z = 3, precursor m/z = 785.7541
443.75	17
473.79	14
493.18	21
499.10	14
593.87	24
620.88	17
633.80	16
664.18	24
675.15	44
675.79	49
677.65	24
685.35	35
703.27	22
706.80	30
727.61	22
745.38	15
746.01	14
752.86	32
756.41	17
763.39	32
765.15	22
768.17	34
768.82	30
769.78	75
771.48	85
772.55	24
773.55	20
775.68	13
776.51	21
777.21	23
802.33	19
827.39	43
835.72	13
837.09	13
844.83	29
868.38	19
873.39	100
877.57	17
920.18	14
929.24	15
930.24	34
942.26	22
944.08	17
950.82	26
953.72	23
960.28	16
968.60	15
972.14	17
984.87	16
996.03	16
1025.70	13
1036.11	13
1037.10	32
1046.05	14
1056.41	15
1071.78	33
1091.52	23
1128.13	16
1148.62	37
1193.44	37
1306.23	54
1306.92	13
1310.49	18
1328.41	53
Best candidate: VNANVLGAVYNRVPVNAEDANR
Probability: 0.90
Modified residues: none
Molecular formula: C100H163N33O33
Monoisotopic mass: 2354.2091 Da
Intensity explained: 17%
Bond coverage: 8 of 21
Protein match: non-specific protein-tyrosine kinase (C8U37_102130, A0A2T5IQC1)
Residues: 206-227
Order not fixed by the main ion series: N4-L6, A8-N11, R12-N16, A17-N21
Peak labels: y11(2+) (620.88), y6 (675.15), y21(3+) (752.86), y15(2+) (844.83), y16(2+) (873.39), y19(2+) (1036.11), y20(2+) (1071.78), b21(2+) (1091.52)

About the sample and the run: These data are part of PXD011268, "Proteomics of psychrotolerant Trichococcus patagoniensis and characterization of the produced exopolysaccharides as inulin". Organism(s): Trichococcus patagoniensis. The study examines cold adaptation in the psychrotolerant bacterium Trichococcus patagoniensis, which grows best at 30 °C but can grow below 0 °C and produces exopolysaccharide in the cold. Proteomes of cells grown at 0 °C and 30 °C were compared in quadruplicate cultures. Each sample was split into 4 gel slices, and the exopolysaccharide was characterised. The sample: strain: DSM 18806T; material: cells; treatment: growth at 0 °C; extract: French press lysate, in-gel tryptic digest; fraction: gel slice d. The sample was digested using trypsin. Tandem mass spectra were obtained on LTQ Orbitrap by means of CID fragmentation. Fragments were measured at unit resolution, so match them within 0.5 m/z.